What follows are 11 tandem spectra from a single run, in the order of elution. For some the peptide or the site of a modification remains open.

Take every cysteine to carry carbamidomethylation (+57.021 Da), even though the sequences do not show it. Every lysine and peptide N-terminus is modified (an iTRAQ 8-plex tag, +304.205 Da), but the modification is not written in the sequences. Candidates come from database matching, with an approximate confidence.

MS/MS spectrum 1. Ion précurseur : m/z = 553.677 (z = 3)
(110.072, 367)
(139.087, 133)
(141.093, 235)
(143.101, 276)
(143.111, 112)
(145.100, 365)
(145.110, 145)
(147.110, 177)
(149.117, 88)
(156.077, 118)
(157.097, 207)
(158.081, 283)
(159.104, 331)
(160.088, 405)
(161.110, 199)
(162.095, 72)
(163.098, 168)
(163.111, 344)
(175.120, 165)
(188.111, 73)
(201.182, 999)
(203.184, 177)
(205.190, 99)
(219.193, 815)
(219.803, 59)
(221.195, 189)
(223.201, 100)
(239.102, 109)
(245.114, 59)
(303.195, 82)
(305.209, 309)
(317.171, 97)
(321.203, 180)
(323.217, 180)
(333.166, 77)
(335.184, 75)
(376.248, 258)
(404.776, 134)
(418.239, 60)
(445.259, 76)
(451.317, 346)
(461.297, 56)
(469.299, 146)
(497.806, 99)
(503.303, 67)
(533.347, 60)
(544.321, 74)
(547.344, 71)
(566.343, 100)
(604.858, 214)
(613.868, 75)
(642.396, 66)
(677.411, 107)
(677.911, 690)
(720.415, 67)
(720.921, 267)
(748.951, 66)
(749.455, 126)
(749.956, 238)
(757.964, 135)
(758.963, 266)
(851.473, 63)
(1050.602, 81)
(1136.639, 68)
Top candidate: AKEGVDK - 90%
Protein match: DnaJ-like protein subfamily C member 3 (C7M84_008963, A0A3R7SS71) | Neutral mass: 1658.009 Da
Ions assigned: y1 = 451.317, tag ion = 305.209, b1 = 376.248, b6 2+ = 604.858, b3 2+ = 469.299, b2 2+ = 404.776, y2 = 566.343, b4 2+ = 497.806, b5 2+ = 547.344, y6 2+ = 642.396, y5 = 851.473

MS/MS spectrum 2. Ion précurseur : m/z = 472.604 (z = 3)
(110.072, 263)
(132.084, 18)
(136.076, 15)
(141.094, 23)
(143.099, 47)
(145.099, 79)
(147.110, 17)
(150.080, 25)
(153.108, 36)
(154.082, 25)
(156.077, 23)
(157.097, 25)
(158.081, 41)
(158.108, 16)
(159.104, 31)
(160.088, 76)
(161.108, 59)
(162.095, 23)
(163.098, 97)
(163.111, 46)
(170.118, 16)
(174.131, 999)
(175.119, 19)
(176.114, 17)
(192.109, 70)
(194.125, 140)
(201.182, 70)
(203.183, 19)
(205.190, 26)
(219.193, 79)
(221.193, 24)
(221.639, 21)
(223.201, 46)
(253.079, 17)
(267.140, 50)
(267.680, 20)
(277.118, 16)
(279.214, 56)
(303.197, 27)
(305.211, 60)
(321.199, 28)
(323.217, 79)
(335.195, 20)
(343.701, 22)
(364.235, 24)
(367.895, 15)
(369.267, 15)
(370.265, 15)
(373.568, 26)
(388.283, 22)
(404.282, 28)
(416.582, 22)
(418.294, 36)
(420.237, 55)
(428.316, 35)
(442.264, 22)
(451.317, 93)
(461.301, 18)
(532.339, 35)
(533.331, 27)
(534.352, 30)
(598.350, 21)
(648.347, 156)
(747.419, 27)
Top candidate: DIDVAM(ox)K - 90%
Protein match: Hydroxyacyl-coenzyme A dehydrogenase, mitochondrial (C7M84_008570, A0A3R7QAN5) | Neutral mass: 1414.790 Da
Ions assigned: b3 = 648.347, y1 = 451.317, tag ion = 305.211, b1 = 420.237, y2-CH4SO = 534.352, y3-CH4SO 2+ = 303.197, b4 = 747.419, y2 = 598.350, y3 2+ = 335.195

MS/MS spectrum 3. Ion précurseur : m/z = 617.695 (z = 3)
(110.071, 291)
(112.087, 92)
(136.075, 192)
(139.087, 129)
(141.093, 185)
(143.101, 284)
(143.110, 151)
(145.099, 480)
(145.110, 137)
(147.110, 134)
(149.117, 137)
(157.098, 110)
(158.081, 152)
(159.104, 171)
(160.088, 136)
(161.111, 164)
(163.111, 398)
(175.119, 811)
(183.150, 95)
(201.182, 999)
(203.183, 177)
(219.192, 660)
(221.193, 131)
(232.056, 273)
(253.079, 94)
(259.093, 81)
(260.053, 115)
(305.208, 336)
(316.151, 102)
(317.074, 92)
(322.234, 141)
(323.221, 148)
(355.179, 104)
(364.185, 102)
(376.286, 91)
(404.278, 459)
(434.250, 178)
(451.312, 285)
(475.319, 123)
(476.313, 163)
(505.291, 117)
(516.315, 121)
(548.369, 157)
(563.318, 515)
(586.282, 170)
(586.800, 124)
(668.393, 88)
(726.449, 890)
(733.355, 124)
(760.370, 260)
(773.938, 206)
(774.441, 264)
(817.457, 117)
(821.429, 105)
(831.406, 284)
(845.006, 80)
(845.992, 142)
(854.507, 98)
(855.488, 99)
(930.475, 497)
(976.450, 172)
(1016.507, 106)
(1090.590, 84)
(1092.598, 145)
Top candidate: ESGKDPIVIER - 85%
Protein match: Uncharacterized protein (C7M84_000708, A0A423TVS3) | Neutral mass: 1850.063 Da
Ions assigned: y6 = 726.449, y1 = 175.119, b5 2+ = 563.318, b1 = 434.250, y4 = 516.315, imm(R-NH3) = 112.087, b7 2+ = 668.393

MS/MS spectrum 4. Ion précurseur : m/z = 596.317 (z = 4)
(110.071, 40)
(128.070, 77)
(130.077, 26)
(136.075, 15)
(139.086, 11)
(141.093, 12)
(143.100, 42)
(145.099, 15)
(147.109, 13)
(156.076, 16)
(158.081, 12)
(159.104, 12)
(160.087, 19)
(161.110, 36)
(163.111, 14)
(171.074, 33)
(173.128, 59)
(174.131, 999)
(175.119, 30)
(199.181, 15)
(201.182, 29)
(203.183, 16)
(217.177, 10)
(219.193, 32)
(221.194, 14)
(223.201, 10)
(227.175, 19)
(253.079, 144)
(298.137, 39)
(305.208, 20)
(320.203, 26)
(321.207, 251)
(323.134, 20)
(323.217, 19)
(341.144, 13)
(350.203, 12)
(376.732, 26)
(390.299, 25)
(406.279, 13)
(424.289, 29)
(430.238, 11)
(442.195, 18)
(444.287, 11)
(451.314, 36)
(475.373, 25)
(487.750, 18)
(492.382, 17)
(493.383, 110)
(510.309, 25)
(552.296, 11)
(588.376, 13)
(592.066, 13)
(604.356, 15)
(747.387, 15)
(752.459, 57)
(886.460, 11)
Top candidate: RPWDDGTESLENAKR - 60%
Neutral mass: 2381.239 Da
Ions assigned: y1 = 175.119, b5 2+ = 487.750, p-NH3 4+ = 592.066, b4 2+ = 430.238

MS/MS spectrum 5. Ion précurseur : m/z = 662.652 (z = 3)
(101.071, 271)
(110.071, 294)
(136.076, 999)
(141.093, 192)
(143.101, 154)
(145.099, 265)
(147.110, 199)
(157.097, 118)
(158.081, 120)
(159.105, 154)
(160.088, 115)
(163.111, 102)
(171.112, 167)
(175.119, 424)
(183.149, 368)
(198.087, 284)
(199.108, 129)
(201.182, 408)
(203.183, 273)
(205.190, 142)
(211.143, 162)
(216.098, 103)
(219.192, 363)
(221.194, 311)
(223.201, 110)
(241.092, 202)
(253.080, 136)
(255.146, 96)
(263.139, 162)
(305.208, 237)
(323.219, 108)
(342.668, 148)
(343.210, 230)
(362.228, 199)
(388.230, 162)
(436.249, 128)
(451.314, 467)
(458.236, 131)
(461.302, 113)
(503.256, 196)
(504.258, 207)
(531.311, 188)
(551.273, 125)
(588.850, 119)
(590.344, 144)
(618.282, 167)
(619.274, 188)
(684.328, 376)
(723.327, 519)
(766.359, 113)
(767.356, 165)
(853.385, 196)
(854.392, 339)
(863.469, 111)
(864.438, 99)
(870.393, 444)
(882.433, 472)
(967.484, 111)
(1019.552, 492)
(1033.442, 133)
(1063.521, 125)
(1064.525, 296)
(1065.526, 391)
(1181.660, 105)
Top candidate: MDGDFYAPTPEDAPR - 90%
Neutral mass: 1984.934 Da
Ions assigned: imm(Y) = 136.076, b4 = 723.327, y8 = 882.433, b5 = 870.393, y1 = 175.119, y6 = 684.328, y3 = 343.210, y7-H2O = 767.356, y6 2+ = 342.668, b6 = 1033.442, y4 = 458.236, b1 = 436.249, b2 = 551.273, y8-H2O = 864.438, y2-NH3 = 255.146

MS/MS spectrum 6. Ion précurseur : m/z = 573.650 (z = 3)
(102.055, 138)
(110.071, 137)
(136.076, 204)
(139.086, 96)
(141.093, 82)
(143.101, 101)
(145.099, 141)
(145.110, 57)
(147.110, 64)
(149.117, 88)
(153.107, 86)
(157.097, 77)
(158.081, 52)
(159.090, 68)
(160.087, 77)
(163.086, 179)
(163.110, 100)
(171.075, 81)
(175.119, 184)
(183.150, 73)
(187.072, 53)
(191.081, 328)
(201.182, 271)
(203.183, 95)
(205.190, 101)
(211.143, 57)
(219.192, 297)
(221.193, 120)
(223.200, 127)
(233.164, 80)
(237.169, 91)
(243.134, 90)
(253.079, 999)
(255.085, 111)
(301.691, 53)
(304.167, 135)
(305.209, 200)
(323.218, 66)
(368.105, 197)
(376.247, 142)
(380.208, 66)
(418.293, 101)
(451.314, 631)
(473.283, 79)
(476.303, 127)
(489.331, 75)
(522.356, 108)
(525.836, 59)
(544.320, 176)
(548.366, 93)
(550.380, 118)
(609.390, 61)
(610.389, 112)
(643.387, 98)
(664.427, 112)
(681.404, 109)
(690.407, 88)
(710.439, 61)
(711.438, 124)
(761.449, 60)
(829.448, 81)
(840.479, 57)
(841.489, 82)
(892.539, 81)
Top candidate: ALSNAEGEVAALNR - 90%
Protein match: Lit v 1 tropomyosin (B4YAH6) | Neutral mass: 1717.928 Da
Ions assigned: y1 = 175.119, y5 = 544.320, b1 = 376.247, imm(E) = 102.055, y6 = 643.387, a3 = 548.366, b4 = 690.407, y8 = 829.448, y4 = 473.283, b2 = 489.331, b5 = 761.449

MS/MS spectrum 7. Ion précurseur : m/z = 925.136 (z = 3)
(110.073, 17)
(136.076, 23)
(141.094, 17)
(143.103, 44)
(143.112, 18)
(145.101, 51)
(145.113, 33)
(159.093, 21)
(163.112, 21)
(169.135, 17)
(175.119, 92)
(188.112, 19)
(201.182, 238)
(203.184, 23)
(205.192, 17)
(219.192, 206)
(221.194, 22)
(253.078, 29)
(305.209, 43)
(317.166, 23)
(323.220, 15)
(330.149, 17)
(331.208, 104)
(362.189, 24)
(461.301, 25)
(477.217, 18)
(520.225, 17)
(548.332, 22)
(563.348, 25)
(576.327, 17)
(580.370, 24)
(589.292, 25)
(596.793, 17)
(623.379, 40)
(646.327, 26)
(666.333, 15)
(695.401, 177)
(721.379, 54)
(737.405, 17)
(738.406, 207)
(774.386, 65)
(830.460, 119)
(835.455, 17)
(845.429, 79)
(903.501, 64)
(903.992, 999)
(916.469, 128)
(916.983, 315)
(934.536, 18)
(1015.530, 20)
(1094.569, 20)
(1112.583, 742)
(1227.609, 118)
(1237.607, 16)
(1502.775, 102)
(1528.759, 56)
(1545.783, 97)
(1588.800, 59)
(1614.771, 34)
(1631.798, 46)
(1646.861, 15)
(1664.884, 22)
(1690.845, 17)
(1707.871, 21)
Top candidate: KIEMAMDMDFGVAHPSETR - 60%; or MEKTAQANQQRM(ox)SGDNPSR - 10%
Neutral mass: 2772.386 Da
Ions assigned, assuming the first: y1 = 175.119, y5 = 589.292, b13-H2O 2+ = 1015.530, imm(H) = 110.073

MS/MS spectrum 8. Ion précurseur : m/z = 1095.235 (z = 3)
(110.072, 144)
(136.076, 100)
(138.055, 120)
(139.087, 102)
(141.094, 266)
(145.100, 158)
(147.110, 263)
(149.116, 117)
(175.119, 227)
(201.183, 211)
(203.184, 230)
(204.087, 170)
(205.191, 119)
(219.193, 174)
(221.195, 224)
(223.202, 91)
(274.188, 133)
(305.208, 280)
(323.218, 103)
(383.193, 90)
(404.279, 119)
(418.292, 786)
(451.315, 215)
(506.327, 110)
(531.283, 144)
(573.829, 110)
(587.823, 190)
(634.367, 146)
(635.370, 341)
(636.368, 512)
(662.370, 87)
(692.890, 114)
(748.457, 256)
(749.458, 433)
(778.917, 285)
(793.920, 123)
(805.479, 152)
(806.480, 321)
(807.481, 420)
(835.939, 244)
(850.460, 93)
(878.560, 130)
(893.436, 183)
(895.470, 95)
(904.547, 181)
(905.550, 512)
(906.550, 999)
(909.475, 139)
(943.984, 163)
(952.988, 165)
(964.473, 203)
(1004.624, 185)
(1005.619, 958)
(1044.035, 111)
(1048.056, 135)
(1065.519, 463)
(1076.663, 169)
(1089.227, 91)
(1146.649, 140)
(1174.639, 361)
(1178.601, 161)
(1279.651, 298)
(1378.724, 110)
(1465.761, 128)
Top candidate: IEDRDQIPIGDDFSVTITATNTSSEVR - 90%
Protein match: protein-glutamine gamma-glutamyltransferase (A8QL63) | Neutral mass: 3282.683 Da
Ions assigned: y10 = 1065.519, b7 = 1174.639, y12 = 1279.651, b11 2+ = 778.917, y1 = 175.119, y9 = 964.473, b7 2+ = 587.823, y8 = 893.436, y11 = 1178.601, a3 = 634.367, b6 2+ = 531.283, a7 = 1146.649, y2 = 274.188, y14 = 1465.761, b9 2+ = 692.890, y13 = 1378.724, p-H2O 3+ = 1089.227, internal PIGD = 383.193, b3 = 662.370

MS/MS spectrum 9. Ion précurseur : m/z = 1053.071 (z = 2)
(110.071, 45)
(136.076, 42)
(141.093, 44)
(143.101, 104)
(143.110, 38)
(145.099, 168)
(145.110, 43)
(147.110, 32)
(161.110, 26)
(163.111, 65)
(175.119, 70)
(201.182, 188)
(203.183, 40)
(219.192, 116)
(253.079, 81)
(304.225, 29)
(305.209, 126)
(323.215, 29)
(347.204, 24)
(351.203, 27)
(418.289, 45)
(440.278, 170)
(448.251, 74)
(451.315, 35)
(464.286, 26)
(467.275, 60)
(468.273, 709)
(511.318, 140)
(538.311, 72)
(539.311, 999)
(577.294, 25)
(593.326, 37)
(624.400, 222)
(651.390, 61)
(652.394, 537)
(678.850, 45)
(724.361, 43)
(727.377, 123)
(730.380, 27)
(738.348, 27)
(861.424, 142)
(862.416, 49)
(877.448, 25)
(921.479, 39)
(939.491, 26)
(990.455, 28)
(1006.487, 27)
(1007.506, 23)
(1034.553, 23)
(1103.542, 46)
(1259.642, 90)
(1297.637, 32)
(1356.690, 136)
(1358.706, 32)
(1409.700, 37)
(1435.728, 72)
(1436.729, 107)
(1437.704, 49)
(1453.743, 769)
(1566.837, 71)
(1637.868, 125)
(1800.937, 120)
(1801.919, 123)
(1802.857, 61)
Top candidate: YALPPGVLEHFETATR - 99%
Neutral mass: 2104.127 Da
Ions assigned: b2 = 539.311, y13 = 1453.743, b1 = 468.273, b3 = 652.394, a3 = 624.400, a1 = 440.278, y7 = 861.424, a2 = 511.318, y12 = 1356.690, y15 = 1637.868, y13 2+ = 727.377, y13-NH3 = 1436.729, y11 = 1259.642, y4 = 448.251, y13-H2O = 1435.728, y14 = 1566.837, y1 = 175.119, y9 = 1103.542, y12 2+ = 678.850, imm(H) = 110.071, y6 = 724.361, imm(Y) = 136.076, internal PPGVLE = 593.326, y8 = 990.455, internal PPGV = 351.203, internal PPGVL = 464.286, y5 = 577.294, y3 = 347.204

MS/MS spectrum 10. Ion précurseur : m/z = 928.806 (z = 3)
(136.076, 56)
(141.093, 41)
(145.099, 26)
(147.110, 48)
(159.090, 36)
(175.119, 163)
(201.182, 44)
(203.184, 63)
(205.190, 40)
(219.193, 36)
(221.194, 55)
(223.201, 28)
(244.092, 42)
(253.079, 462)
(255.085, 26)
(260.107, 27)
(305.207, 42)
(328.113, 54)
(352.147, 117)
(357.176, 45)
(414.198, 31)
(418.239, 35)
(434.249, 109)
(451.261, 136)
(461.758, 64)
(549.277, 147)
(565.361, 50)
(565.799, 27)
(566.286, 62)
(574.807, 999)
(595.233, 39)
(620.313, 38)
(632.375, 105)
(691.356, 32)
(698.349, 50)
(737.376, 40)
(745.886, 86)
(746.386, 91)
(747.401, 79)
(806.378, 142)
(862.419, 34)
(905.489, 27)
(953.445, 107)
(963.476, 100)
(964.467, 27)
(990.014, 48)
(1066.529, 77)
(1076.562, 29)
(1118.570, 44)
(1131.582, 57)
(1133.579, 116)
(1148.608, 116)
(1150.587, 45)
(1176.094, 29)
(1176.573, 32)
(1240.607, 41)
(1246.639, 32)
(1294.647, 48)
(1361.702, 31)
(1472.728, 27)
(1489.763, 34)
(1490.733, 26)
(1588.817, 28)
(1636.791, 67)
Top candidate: EDAADFIIDQVDPESIRDYLR - 99%
Protein match: Aminopeptidase NAALADL1 (C7M84_003070, A0A423TP75) | Neutral mass: 2783.396 Da
Ions assigned: y9 2+ = 574.807, y1 = 175.119, b2 = 549.277, b5 = 806.378, y3 = 451.261, y9 = 1148.608, b1 = 434.249, b6 = 953.445, y12 2+ 13C = 746.386, y12 2+ = 745.886, b7 = 1066.529, b12 = 1636.791, y7 2+ = 461.758, y4 = 566.286, y9-NH3 = 1131.582, imm(Y) = 136.076, b9 = 1294.647, y16 2+ = 990.014, internal IDQ = 357.176, y19 2+ = 1118.570, internal DQ = 244.092, b19-NH3 2+ = 1240.607, y12-NH3 2+ = 737.376, b3 = 620.313, y6 2+ = 418.239, b4 = 691.356, y20 2+ = 1176.094, y9-H2O 2+ = 565.799, y7-NH3 = 905.489, y12-H2O = 1472.728, y12 = 1490.733

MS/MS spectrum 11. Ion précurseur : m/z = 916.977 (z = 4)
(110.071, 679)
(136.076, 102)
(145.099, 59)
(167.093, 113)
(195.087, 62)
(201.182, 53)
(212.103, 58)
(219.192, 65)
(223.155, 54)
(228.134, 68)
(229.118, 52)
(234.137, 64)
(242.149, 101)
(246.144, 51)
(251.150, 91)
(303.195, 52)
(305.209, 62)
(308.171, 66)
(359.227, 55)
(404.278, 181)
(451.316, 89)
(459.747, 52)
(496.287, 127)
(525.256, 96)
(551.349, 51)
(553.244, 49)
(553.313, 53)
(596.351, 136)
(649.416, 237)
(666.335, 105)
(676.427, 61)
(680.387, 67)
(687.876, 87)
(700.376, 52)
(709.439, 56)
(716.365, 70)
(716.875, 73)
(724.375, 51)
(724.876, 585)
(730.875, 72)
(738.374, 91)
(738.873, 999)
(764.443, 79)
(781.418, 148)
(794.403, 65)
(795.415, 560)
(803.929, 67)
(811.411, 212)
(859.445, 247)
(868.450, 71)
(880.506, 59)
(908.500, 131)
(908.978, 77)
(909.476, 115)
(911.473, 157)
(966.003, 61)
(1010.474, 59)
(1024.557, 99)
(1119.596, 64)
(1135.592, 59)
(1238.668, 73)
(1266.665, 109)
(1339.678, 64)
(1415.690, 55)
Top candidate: VM(ox)EASGDVGYDAATGTFVNLVEAGIIDPTK - 60%
Neutral mass: 3663.879 Da
Ions assigned: y3 = 649.416, b1 = 404.278, imm(Y) = 136.076, y1 = 451.316, y4 = 764.443, tag ion = 305.209, b7 = 1010.474

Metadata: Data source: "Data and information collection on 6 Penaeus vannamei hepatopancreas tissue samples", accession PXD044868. In terms of species, the sample is from Penaeus vannamei. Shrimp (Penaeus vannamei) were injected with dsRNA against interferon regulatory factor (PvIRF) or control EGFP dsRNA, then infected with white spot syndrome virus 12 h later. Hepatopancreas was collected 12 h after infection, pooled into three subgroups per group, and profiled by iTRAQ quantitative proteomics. Experimental condition: material: hepatopancreas; treatment: white spot syndrome virus infection; time: 12 h post infection. Digestion enzyme: trypsin. The spectra were recorded on Q Exactive HF.